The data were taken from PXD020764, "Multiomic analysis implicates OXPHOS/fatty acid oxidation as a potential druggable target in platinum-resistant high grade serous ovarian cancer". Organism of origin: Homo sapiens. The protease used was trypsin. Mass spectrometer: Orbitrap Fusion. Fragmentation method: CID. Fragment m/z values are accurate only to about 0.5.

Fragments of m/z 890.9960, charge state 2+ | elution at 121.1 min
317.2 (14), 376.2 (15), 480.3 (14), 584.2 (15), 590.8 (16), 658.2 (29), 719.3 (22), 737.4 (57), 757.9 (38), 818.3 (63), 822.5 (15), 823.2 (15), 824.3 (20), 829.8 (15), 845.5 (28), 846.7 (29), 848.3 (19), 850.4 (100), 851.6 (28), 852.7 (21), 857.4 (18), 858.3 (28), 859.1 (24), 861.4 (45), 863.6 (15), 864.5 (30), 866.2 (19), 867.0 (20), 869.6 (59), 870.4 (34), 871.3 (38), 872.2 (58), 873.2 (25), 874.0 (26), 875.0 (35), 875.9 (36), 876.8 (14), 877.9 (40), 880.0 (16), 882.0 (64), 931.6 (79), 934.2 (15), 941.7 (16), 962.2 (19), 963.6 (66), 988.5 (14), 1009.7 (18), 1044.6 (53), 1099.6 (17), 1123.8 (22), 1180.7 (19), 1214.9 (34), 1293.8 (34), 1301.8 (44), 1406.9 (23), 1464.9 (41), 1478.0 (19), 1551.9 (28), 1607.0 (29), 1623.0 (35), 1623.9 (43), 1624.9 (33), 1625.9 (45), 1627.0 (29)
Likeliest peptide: (tmt)-SYSK(ac)LLC(cam)GLLAER (high, 99%)
Formula: C76[13C]4H134N19[15N]O23S | Theoretical neutral mass: 1779.9756 Da | Intensity explained: 43% | Backbone bonds with an ion: 12 of 12 | From protein: Macrophage migration inhibitory factor (MIF, P14174) | Location: 75-87 | Protein's organism: Homo sapiens | Observed mass: 1779.977 Da | Order taken from the database: none
Explained peaks: 658.2 y6+, 818.3 y7+, 931.6 y8+, 1044.6 y9+, 1214.9 y10+, 1301.8 y11+, 1464.9 y12+, 317.2 b1+, 480.3 b2+, 737.4 b4+, 850.4 b5+, 963.6 b6+, 1123.8 b7+, 1180.7 b8+, 590.8 b8++, 1293.8 b9+, 1406.9 b10+, 1478.0 b11+, 1607.0 b12+, 719.3 b4-H2O+, 822.5 a5+, 882.0 parent-H2O++